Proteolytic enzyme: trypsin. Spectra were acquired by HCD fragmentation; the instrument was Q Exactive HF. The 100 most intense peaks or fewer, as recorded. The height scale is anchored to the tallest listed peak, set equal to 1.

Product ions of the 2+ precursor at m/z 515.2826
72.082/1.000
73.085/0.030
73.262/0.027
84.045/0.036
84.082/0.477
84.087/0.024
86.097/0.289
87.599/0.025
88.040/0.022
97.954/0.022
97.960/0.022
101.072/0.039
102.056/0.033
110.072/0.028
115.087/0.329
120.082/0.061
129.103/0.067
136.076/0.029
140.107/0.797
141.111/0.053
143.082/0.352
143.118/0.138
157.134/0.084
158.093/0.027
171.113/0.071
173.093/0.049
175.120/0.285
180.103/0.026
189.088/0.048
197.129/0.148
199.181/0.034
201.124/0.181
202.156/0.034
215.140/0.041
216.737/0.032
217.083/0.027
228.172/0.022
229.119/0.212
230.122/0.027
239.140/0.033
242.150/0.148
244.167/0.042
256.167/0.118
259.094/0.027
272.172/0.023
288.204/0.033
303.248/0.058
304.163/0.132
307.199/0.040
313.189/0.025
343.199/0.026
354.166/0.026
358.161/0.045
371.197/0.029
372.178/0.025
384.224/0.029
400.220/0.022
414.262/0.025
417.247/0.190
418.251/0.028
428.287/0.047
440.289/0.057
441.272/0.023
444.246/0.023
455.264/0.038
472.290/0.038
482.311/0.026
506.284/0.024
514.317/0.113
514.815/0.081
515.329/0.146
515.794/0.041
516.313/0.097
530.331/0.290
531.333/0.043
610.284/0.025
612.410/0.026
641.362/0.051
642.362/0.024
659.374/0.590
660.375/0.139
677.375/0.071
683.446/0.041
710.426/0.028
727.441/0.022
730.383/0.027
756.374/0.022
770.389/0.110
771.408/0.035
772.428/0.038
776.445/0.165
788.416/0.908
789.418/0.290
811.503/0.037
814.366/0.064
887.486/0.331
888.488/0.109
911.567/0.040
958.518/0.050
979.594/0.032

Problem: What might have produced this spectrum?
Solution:
1. AAVEELLER [very high]

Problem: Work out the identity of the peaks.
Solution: imm. V (72.08); imm. V 13C (73.09); imm. E-18 (84.05); imm. L/I (86.10); imm. E (102.06); a2 (115.09); b2 (143.08); internal-AV-28 (143.12); y1-17 (158.09); internal-AV (171.11); y1 (175.12); internal-VE-28 (201.12); internal-VE (229.12); internal-VE 13C (230.12); b3 (242.15); internal-EE (259.09); y2 (304.16); a4 (343.20); internal-EEL-18 (354.17); internal-VEE (358.16); b4 (371.20); internal-EEL (372.18); y3-17 (400.22); y3 (417.25); y3 13C (418.25); y7(2+) (444.25); precursor-18(2+) (506.28); y4 (530.33); y4 13C (531.33); y5-18 (641.36); y5-18 13C (642.36); y5 (659.37); y5 13C (660.38); y6 (788.42); y6 13C (789.42); y7 (887.49); y7 13C (888.49); y8 (958.52)

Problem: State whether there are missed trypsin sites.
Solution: Missed sites: 0.

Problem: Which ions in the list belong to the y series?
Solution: y1, y2, y3, y4, y5, y6, y7 and y8.

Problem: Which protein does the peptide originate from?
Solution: Tubulin-specific chaperone C (TBCC, Q15814), residues 69 to 77.

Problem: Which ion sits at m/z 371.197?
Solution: Identity of m/z 371.197: b4 - the first 4 residues (AAVE), charge 1+.